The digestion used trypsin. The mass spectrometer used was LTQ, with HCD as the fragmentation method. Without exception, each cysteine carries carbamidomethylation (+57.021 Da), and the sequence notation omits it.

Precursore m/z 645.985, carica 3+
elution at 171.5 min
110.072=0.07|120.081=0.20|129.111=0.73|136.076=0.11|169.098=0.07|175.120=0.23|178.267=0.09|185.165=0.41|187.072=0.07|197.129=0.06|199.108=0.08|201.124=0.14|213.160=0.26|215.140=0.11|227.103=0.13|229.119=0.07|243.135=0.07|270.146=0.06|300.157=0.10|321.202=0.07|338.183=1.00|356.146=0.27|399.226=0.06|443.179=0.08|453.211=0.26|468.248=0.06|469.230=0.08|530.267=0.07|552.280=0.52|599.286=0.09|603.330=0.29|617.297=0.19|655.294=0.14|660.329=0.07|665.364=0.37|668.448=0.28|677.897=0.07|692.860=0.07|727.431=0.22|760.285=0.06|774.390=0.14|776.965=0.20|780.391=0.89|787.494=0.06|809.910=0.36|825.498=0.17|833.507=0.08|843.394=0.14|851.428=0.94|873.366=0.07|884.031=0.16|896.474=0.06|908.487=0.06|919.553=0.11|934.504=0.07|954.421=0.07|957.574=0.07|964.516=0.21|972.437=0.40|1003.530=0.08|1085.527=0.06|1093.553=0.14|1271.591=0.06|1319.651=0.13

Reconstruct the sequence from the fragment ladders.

The precursor has m/z 645.985 and charge 3+, which gives a neutral mass of 1934.933 Da.

The y series is read from the C-terminus and starts from water plus a proton (19.018):
y1 175.120: +156.102 = R
y2 338.183: +163.063 = Y
y3 453.211: +115.028 = D
y4 552.280: +99.069 = V
y5 665.364: +113.084 = L/I
y6 780.391: +115.027 = D
y7 851.428: +71.037 = A
y8 964.516: +113.088 = L/I
y9 1093.553: +129.037 = E
y11 1319.651: +226.098 = tentatively E + P, order unknown
Step from the final y ion to the whole peptide (MH+): 616.29 = a gap that this step does not resolve

The b series is read from the N-terminus and starts from a proton (1.007):
b2 213.160: +212.153 = tentatively L/I + V, order unknown
b ion 399.226: +186.066 = tentatively W, or A + D, or E + G, order unknown
b ion 530.267: +131.041 = M
b ion 617.297: +87.030 = S
b ion 843.394: +226.097 = tentatively E + P, order unknown
b ion 972.437: +129.043 = E
b ion 1085.527: +113.090 = L/I
b ion 1271.591: +186.064 = tentatively W, or A + D, or E + G, order unknown

Partial sequence: [212.153][186.066]MS[226.097]ELADLVDYR. Read L as L or I.

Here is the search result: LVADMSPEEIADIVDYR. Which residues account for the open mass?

- LV: calculated 212.152, observed 212.153
- AD: calculated 186.064, observed 186.066
- PE: calculated 226.095, observed 226.097
The peptide's calculated mass is 1934.930 Da.

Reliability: very high
Ion assignments:
  136.076 imm. Y
  175.120 y1
  185.165 a2
  187.072 int AD
  199.108 int PE-CO
  201.124 int DI-CO
  213.160 b2
  215.140 int EI-CO
  227.103 int PE
  229.119 int DI
  243.135 int EI
  300.157 int IAD
  338.183 y2
  356.146 int PEE
  399.226 b4
  443.179 int SPEE
  453.211 y3
  469.230 int PEEI
  530.267 b5
  552.280 y4
  599.286 b6-H2O
  617.297 b6
  655.294 int PEEIAD
  660.329 y11++
  665.364 y5
  780.391 y6
  843.394 b8
  851.428 y7
  954.421 b9-H2O
  964.516 y8
  972.437 b9
  1085.527 b10
  1093.553 y9
  1271.591 b12
  1319.651 y11